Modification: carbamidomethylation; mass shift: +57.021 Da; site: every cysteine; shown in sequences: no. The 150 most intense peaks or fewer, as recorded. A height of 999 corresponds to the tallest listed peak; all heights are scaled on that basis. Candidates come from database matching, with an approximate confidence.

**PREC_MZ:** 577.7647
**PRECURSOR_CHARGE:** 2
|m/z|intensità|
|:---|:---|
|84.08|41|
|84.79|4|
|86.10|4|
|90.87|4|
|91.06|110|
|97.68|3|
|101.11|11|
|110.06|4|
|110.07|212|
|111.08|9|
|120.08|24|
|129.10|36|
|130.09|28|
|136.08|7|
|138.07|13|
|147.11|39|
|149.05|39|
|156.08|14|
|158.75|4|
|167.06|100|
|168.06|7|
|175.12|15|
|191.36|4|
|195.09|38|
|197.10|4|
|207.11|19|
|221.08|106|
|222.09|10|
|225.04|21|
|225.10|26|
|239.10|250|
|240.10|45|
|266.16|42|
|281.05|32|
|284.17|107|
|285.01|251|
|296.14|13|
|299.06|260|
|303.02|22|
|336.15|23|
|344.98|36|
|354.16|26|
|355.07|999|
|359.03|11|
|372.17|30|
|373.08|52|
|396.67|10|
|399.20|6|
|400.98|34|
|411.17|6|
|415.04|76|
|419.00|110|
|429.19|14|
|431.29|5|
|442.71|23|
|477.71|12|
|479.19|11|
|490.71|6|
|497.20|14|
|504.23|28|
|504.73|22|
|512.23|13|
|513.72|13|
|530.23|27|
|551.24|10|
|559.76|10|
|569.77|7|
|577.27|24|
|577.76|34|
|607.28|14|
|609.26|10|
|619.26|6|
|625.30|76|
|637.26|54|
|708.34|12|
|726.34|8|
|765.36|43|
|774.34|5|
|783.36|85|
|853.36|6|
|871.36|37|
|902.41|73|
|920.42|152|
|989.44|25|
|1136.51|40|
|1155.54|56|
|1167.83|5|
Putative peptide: FSHGTPEDHK (99%)
Modified residues: none; Molecular formula: C50H71N15O17; Monoisotopic mass: 1153.5152 Da; Mass error: -0.3 ppm; Termini: one end was not made by the enzyme; Order not shown by the fragments: P6-E7
Peak annotations:
84.08  imm K-NH3
101.11  imm K
110.07  imm H
111.08  imm H iso1
120.08  imm F
129.10  y1-H2O
130.09  y1-NH3
147.11  y1
207.11  a2
266.16  y2-H2O
284.17  y2
296.14  HGT internal
354.16  b3-H2O
372.17  b3
399.20  y3
429.19  b4
479.19  PEDH internal
504.23  y9(2+)
512.23  b5-H2O
530.23  b5
577.76  parent(2+)
607.28  y5-H2O
625.30  y5
708.34  y6-H2O
726.34  y6
765.36  y7-H2O
783.36  y7
853.36  b8-H2O
871.36  b8
902.41  y8-H2O
920.42  y8
989.44  y9-H2O

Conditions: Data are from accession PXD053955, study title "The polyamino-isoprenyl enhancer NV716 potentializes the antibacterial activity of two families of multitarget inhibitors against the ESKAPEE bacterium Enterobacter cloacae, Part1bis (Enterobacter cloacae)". Sample: Enterobacter cloacae. Digestion protease: trypsin. Note that the instrument was Q Exactive Plus. Peaks come from MaxQuant's processed lists, in which most multiply charged fragments are given as 1+.